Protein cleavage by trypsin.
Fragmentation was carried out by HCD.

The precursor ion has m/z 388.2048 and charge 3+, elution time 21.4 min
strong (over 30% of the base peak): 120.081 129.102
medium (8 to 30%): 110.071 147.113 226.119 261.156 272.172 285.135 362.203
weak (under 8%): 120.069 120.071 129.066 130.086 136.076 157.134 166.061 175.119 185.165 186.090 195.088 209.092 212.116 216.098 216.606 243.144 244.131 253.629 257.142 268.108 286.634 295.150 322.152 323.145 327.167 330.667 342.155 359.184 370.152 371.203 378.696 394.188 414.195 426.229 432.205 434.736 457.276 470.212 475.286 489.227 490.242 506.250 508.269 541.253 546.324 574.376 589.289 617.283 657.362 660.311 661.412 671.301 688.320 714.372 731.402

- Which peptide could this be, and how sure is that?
  FFHGQALTNK, probability 99%

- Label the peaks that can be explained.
  147.113 -> y1 +K; 261.156 -> y2 +N; 362.203 -> y3 +T; 475.286 -> y4 +L; 546.324 -> y5 +A; 731.402 -> y7 +GQ; 434.736 -> y8(2+) +H; 508.269 -> y9(2+) +F; 295.150 -> b2 +FF; 432.205 -> b3 +H; 216.606 -> b3(2+); 489.227 -> b4 +G; 617.283 -> b5 +Q; 688.320 -> b6 +A; 129.102 -> y1-H2O; 130.086 -> y1-NH3; 243.144 -> y2-H2O; 244.131 -> y2-NH3; 457.276 -> y4-H2O; 657.362 -> y6-NH3; 714.372 -> y7-NH3; 426.229 -> y8-NH3(2+); 414.195 -> b3-H2O; 671.301 -> b6-NH3; 589.289 -> a5; 195.088 -> HG internal; 216.098 -> TN internal; 285.135 -> FH internal; 323.145 -> HGQ internal; 342.155 -> FHG internal; 470.212 -> FHGQ internal; 110.071 -> H immonium; 120.081 -> F immonium

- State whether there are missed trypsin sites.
  No, none.

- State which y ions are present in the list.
  y1, y2, y3, y4, y5, y7, y8 and y9.

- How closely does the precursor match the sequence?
  Theory gives m/z 388.2050; the error is then -0.4 ppm.

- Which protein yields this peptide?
  Ceruloplasmin (CP, P00450), residues 298 to 307.